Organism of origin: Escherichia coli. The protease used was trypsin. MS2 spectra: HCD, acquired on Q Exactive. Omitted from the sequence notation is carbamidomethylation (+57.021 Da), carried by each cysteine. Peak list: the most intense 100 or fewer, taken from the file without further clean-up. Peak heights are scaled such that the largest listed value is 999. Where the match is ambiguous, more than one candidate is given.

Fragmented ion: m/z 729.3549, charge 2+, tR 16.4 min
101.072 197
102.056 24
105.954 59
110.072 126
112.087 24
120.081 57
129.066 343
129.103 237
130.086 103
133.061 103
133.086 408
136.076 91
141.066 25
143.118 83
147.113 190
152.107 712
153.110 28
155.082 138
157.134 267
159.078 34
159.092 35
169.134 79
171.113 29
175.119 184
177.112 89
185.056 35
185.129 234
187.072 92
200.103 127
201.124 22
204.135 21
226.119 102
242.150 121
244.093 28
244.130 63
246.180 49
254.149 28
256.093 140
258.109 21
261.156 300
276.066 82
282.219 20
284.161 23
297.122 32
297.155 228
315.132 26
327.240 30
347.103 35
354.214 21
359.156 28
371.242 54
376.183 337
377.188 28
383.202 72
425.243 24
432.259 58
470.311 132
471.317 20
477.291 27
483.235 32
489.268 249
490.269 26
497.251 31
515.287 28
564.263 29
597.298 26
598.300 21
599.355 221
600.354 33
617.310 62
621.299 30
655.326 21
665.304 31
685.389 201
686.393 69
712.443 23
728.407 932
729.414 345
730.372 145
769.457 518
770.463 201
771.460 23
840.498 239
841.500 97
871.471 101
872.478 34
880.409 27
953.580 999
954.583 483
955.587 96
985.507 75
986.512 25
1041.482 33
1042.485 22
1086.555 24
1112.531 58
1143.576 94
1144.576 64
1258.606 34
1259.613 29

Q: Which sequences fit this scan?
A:
* GAADGTNWK(cr)IDNK | confident

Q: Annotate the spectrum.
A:
147.113,y1
261.156,y2
376.183,y3
489.268,y4
685.389,y5
871.471,y6
985.507,y7
1086.555,y8
1143.576,y9
1258.606,y10
129.066,b2
200.103,b3
315.132,b4
129.103,y1-H2O
130.086,y1-NH3
244.130,y2-NH3
359.156,y3-NH3
621.299,y10-NH3^2
297.122,b4-H2O
101.072,a2
244.093,int. ADG
258.109,int. AAD
425.243,int. K(cr)ID
497.251,int. NWK(cr)
598.300,int. TNWK(cr)
159.092,immonium W
377.188,y3+i
490.269,y4+i
686.393,y5+i
872.478,y6+i
986.512,y7+i
1144.576,y9+i
1259.613,y10+i